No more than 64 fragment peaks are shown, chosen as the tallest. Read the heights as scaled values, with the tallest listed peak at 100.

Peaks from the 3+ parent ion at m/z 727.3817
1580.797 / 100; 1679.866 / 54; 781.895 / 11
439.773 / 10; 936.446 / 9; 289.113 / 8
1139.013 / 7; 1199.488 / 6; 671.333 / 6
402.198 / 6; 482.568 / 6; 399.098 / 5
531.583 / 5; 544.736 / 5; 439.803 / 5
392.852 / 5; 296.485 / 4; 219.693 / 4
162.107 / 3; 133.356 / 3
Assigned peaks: 1580.797 y15 | 1679.866 y16 | 289.113 b3 | 402.198 b4 | 781.895 y15-H2O++
Candidate peptides: {"SSNLVVPLTDSHSAVVSSQPR": "low, 60%"}
Neutral mass: 2179.123 Da

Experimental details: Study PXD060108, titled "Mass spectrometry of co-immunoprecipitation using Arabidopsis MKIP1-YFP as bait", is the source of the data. The sample is from Arabidopsis thaliana. Digestion: trypsin. Tandem mass spectra were obtained on Q Exactive. Processing: isotope clusters collapsed and converted to charge 1; other peaks left as measured.